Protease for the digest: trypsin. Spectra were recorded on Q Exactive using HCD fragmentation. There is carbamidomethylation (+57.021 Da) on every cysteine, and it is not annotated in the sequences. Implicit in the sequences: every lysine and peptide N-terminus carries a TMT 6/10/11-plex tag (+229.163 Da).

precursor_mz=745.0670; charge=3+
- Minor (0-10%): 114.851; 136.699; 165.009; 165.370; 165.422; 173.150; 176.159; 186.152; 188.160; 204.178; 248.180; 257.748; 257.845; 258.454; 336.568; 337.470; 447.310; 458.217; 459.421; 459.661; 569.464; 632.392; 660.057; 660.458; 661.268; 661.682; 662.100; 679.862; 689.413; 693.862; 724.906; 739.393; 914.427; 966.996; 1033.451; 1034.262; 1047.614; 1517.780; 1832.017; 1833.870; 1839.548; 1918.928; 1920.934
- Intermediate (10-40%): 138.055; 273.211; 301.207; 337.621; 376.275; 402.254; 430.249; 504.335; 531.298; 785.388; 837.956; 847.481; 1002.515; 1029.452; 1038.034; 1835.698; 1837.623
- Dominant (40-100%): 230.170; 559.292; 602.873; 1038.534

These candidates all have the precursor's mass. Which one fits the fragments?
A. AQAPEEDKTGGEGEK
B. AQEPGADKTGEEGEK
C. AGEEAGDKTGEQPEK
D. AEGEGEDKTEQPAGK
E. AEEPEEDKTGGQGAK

Option E. How many b and y ions match? 3 for A, 3 for B, 3 for C, 5 for D and 17 for E.

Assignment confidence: near certain, 99%
Peak annotations:
376.275  y1
447.310  y2
504.335  y3
632.392  y4
689.413  y5
847.481  y7
602.873  y8^2+
724.906  y10^2+
837.956  y12^2+
966.996  y14^2+
301.207  b1
430.249  b2
559.292  b3
785.388  b5
914.427  b6
1029.452  b7
693.862  b8^2+
273.211  a1
402.254  a2
531.298  a3
739.393  precursor-NH3^3+
230.170  intact tag